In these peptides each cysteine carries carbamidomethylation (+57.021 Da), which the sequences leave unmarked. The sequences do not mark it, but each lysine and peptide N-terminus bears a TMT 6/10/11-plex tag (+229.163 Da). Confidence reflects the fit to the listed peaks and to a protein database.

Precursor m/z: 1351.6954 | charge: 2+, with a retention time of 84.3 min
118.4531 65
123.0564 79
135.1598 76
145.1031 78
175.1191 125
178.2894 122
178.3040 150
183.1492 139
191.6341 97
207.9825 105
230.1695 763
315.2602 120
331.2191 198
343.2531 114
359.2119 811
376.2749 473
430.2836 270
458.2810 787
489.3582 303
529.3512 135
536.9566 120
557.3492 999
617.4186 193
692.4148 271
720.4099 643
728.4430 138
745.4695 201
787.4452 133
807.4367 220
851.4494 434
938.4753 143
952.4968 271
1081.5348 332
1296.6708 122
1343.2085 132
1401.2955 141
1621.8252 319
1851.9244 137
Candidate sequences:
1) EVVYMTEPIDEYCVQQLK, 99%
Mods: only the fixed ones
Formula: C115[13C]8H194N24[15N]2O37S2
Calculated monoisotopic mass: 2701.3749 Da
Mass error: +0.5 ppm
Share of listed intensity explained: 78%
Cleavages seen: 12 of 17
Specificity: one end was not made by the enzyme
Residues whose order the peaks leave open: P8-D10, E11-V14
Fragment ions:
mz,ion
557.3492,b3
359.2119,b1
458.2810,b2
230.1695,intact tag
720.4099,b4
376.2749,y1
851.4494,b5
1081.5348,b7
1621.8252,y11
489.3582,y2
692.4148,a4
952.4968,b6
430.2836,a2
745.4695,y4
331.2191,a1
617.4186,y3
728.4430,y4-NH3
1851.9244,y13
529.3512,a3
1296.6708,y8

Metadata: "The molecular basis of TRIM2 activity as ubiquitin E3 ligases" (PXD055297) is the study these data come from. Species listed for the study: Homo sapiens and Mus musculus. Sample details: method: TMT isobaric labelling, high pH reversed-phase fractionation, nanoLC-MS/MS DDA; fraction: fraction 10. The proteins underwent trypsin digestion. Fragmentation type: HCD.